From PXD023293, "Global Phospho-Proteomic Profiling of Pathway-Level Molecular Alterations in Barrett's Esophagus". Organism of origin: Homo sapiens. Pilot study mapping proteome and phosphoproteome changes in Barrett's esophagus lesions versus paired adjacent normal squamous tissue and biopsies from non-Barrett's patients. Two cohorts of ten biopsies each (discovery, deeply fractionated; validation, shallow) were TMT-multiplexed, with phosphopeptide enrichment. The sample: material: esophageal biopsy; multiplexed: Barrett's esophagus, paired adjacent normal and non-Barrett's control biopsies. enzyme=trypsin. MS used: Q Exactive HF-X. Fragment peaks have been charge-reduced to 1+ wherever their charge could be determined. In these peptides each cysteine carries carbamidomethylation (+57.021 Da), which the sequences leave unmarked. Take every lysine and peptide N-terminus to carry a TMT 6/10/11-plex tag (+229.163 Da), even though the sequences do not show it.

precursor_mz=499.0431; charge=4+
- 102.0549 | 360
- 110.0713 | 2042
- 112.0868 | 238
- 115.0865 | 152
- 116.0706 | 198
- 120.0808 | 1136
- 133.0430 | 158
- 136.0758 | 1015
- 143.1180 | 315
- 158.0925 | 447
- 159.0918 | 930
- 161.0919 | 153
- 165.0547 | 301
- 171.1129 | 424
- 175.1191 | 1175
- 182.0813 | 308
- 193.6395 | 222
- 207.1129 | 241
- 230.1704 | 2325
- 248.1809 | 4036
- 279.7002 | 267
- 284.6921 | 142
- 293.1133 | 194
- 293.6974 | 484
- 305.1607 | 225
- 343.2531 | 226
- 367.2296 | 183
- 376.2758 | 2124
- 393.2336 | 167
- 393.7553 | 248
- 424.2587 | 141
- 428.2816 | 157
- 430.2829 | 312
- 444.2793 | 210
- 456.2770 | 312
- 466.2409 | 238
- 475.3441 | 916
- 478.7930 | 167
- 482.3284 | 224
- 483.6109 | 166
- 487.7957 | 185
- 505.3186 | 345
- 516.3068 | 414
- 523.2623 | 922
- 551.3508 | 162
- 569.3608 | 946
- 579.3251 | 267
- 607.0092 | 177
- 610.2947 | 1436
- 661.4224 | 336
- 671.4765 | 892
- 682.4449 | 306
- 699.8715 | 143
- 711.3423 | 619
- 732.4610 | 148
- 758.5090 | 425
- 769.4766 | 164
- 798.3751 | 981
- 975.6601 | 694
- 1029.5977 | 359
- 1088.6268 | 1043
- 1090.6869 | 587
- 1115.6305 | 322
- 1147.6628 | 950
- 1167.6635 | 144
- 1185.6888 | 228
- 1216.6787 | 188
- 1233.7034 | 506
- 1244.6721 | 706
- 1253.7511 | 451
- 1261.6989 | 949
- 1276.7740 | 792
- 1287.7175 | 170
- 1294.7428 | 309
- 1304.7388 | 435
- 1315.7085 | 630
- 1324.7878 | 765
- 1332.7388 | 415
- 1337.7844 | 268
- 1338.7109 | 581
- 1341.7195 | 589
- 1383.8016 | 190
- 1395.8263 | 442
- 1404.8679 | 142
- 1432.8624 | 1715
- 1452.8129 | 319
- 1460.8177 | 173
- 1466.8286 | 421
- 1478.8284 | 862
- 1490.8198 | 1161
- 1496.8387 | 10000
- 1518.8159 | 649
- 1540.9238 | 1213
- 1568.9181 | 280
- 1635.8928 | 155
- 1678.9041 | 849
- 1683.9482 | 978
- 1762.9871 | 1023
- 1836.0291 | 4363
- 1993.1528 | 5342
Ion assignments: {"y1": 376.2758, "y2": 475.3441, "y3": 661.4224, "y4": 732.4610, "b3++": 424.2587, "b6": 1261.6989, "b7": 1332.7388, "b8": 1518.8159, "b5-NH3": 1115.6305, "b6-NH3": 1244.6721, "b7-NH3": 1315.7085, "a6": 1233.7034, "a7": 1304.7388, "a8": 1490.8198, "p": 1993.1528, "immonium E": 102.0549, "immonium R-NH3": 112.0868, "immonium W": 159.0918, "tag ion": 230.1704}
Candidates: {"MKEREEAWVK": "90%"}
Formula: C81[13C]12H152N19[15N]3O23S; Calculated mass: 1992.1435 Da; Error: -0.1 ppm; Bonds covered: 5 of 9; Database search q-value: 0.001; Species: Homo sapiens; Residues whose order the peaks leave open: M1-E3, R4-E6